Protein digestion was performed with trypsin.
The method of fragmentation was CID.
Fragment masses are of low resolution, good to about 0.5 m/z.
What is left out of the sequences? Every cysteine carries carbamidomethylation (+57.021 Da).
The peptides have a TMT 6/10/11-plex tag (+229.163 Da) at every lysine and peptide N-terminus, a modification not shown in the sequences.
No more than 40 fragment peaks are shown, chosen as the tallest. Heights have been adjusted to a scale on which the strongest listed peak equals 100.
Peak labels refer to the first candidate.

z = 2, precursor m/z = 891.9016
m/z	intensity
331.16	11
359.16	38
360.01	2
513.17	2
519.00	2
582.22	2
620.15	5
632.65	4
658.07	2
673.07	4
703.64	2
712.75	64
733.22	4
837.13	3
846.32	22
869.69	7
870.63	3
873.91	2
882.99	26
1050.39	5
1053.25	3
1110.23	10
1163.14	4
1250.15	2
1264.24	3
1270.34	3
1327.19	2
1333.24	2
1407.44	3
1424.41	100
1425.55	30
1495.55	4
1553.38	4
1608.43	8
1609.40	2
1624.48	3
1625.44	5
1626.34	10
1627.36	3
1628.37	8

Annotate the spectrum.
1424.41,y12
712.75,y12²⁺
359.16,y3 or b1
1425.55,y12 M+1
882.99,prec-H2O²⁺
331.16,a1
1110.23,y9
1608.43,b12
1050.39,b7
620.15,y5
1163.14,b8
673.07,b4
1495.55,b11
733.22,y6
1264.24,b9
1270.34,y10
1053.25,y8
1609.40,b12 M+1
1327.19,y11
519.00,y4
513.17,b3

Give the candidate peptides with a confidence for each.
EPGCGCCLTCALR
Probability: 99%

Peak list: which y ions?
y4, y5, y6, y8, y9, y10, y11 and y12.